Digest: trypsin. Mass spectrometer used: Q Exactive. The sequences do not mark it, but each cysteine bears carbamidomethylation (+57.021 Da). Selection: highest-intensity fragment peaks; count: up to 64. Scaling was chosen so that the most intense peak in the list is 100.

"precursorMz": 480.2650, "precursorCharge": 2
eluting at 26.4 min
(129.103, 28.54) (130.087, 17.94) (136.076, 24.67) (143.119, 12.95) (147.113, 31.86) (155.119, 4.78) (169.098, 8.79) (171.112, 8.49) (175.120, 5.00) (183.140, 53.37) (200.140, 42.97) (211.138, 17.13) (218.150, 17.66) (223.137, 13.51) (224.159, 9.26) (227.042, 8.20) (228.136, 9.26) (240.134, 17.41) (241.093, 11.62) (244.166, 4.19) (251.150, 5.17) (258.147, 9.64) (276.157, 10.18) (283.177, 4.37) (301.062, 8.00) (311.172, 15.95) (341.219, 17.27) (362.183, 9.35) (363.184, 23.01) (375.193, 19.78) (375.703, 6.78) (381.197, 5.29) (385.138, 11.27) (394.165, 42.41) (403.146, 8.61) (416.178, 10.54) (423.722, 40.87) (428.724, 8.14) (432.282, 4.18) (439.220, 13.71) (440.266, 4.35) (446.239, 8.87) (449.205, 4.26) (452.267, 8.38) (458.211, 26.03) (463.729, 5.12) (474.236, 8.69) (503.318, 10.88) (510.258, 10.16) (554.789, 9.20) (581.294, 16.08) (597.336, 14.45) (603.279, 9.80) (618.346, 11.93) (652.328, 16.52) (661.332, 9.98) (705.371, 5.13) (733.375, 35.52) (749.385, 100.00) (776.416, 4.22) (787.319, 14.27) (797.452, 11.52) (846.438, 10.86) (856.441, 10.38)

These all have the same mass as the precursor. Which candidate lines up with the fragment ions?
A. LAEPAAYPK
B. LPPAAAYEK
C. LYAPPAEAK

It's B: LPPAAAYEK. Per candidate, the matched b and y ions number 4 for A, 10 for B and 5 for C.

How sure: 0.99
Matched peaks:
129.103 → y1-H2O
130.087 → y1-NH3
136.076 → imm Y
147.113 → y1
240.134 → PAA internal
258.147 → y2-H2O
276.157 → y2
311.172 → PAAA internal
375.193 → y7 2+
423.722 → y8 2+
439.220 → y3
474.236 → PAAAY internal
510.258 → y4
581.294 → y5
603.279 → PAAAYE internal
652.328 → y6
749.385 → y7
846.438 → y8